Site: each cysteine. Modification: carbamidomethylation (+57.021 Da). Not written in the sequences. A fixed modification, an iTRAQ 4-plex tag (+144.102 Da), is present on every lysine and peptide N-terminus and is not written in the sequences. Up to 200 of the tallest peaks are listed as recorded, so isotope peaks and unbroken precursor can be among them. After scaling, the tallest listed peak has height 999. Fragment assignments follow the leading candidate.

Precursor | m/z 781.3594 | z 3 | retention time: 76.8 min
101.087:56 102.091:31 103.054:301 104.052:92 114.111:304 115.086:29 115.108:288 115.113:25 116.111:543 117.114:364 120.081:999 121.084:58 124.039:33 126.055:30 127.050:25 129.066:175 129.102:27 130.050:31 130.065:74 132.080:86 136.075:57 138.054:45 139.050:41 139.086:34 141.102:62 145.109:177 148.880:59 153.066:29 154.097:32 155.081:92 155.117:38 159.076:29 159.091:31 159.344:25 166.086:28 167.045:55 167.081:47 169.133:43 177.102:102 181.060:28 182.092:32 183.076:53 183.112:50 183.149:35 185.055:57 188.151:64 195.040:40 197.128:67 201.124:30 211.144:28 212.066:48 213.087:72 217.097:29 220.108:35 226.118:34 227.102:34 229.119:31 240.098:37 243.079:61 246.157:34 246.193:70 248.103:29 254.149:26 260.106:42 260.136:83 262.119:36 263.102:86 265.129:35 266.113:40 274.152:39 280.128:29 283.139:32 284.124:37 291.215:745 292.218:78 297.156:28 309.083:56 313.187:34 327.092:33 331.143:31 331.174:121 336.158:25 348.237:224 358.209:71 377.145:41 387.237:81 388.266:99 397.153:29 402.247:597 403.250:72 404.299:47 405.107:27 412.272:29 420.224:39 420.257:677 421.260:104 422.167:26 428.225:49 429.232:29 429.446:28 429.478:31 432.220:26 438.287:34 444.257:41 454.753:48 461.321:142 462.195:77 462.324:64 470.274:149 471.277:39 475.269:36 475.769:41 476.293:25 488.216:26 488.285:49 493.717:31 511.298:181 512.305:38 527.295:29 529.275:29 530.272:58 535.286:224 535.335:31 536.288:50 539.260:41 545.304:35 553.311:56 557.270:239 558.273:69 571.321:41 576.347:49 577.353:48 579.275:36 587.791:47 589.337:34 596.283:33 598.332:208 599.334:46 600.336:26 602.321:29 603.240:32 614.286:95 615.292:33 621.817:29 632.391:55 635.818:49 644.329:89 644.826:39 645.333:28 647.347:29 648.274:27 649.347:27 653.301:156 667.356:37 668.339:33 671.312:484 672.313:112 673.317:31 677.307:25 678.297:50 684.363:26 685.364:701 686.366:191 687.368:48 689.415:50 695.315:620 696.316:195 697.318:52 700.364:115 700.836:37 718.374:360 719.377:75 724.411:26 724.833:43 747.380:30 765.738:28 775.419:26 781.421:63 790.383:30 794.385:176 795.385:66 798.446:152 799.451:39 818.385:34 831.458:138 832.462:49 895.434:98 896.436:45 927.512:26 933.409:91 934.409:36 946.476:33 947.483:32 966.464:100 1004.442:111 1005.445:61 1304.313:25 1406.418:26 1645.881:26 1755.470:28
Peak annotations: 104.052 imm(M); 114.111 reporter ion; 115.108 reporter ion; 115.113 reporter ion; 116.111 reporter ion; 117.114 reporter ion; 120.081 imm(F); 121.084 imm(F) iso1; 145.109 tag ion; 183.112 int(TV-18); 201.124 int(TV); 227.102 int(PE); 260.106 int(MQ); 260.136 b1; 262.119 int(GGF); 263.102 int(FD); 266.113 int(PEG-18); 284.124 int(PEG); 291.215 y1; 292.218 y1 iso1; 331.143 int(MQA); 331.174 b2; 377.145 int(GGFD); 402.247 y2-18; 403.250 y2-18 iso1; 405.107 int(CDE); 420.257 y2; 421.260 y2 iso1; 428.225 b3; 429.232 b3 iso1; 488.216 int(PEGGF); 529.275 a4; 535.286 y3; 536.288 y3 iso1; 539.260 b4-18; 557.270 b4; 558.273 b4 iso1; 596.283 b5-18; 603.240 int(PEGGFD); 614.286 b5; 615.292 b5 iso1; 653.301 b6-18; 671.312 b6; 672.313 b6 iso1; 673.317 b6 iso2; 677.307 y4-18; 678.297 y4-17; 695.315 y4; 696.316 y4 iso1; 697.318 y4 iso2; 790.383 a7; 794.385 y5; 795.385 y5 iso1; 818.385 b7; 895.434 y6; 896.436 y6 iso1; 933.409 b8; 934.409 b8 iso1; 966.464 y7; 1004.442 b9; 1005.445 b9 iso1
Match: DAPEGGFDAIMQATVCDEK 90%
Formula: C93[13C]6H156N24[15N]2O35S2
Monoisotopic mass: 2341.0810 Da
Mass error: -10.5 ppm
Matched intensity: 53%
Bond coverage: 16 of 18
Protein: Integrin beta-3 (ITGB3, P05106)
Order taken from the database: I10-Q12

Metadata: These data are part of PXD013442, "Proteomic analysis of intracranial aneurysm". The sample material stems from Homo sapiens. Experimental condition: material: brain vessel tissue; groups in itraq mix: control and three intracranial aneurysm subgroups (pooled). The proteins were cleaved with trypsin. Precursors were fragmented using HCD; instrument: LTQ Orbitrap.